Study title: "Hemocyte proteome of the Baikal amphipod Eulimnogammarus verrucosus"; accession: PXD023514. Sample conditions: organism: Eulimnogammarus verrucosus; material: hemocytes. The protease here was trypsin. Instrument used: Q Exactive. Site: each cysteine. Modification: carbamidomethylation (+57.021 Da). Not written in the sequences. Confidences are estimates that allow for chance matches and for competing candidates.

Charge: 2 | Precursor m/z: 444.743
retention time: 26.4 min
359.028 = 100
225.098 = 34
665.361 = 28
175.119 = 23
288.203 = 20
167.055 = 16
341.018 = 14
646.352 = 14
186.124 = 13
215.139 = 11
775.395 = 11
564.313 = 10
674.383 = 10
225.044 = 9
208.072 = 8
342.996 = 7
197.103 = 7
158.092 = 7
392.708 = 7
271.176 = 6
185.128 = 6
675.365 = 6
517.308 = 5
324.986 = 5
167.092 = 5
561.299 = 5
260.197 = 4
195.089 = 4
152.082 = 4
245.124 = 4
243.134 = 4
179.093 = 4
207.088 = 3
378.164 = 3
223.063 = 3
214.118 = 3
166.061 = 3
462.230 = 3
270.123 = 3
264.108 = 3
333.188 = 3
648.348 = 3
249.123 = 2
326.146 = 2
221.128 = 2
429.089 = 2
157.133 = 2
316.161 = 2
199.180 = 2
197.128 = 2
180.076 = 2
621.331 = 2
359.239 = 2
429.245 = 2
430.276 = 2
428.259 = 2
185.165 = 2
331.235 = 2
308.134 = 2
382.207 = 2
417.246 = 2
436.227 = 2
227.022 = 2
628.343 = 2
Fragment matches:
- 175.119: y1
- 288.203: y2
- 646.352: y6
- 215.139: a2
- 775.395: y7
- 158.092: y1-NH3
- 271.176: y2-NH3
- 517.308: y5
- 243.134: b2
- 359.239: y3
- 430.276: y4
- 436.227: p-NH3(2+)
- 628.343: y6-H2O
Shortlist:
1) IEESAALR (0.99)
Modifications: none | Theoretical neutral mass: 887.4712 Da | Order taken from the database: none